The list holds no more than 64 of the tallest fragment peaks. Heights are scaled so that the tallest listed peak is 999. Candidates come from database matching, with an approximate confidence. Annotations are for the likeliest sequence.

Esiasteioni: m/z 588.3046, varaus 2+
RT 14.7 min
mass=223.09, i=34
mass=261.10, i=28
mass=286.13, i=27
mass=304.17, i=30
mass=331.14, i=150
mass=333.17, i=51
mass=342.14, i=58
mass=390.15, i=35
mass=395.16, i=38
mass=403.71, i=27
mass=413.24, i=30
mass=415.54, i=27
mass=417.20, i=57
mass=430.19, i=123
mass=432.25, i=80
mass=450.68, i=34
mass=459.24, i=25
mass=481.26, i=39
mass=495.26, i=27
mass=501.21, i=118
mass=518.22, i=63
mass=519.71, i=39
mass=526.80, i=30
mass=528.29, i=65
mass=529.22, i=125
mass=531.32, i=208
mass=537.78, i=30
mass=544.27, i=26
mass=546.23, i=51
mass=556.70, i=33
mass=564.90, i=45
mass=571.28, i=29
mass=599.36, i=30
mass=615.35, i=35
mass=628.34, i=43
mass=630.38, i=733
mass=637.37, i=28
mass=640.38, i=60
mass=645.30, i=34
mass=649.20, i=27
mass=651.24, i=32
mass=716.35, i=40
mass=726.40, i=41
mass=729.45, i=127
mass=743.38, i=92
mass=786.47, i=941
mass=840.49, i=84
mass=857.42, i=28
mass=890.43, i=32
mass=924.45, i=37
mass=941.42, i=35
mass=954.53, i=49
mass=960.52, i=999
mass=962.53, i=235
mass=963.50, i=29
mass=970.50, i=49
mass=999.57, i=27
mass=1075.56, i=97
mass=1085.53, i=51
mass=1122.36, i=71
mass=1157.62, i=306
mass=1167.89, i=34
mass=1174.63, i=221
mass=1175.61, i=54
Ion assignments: y9 at 960.52, y8 at 786.47, y6 at 630.38, y5 at 531.32, internal C[Propionamide]GV at 331.14, y7 at 729.45, y4 at 432.25, precursor at 1175.61, b5 at 546.23, y3 at 333.17, b3 at 390.15, b6 at 645.30, y10²⁺ at 537.78
Best hit: TNC[Propionamide]GVVVVDAK
Chance of being right: 0.90
Runners-up: none found
Modifications: propionamide on C3; Backbone bonds with an ion: 8 of 10; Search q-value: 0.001; Neutral mass: 1174.595 Da; Order not fixed by the main ion series: D9-K11

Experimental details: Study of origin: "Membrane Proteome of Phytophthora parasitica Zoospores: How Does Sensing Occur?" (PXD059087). The biological source of the sample is Phytophthora nicotianae. Recorded for this sample: material: zoospore cell body membrane fraction; time: zoospore stage; medium: V8 liquid medium, then 2% water agar for 7 days, zoospores released in water; extract: membrane-enriched (Mem-PER), SDS-PAGE gel band in-gel tryptic digest. Digested with trypsin. Instrument for these spectra: timsTOF Pro.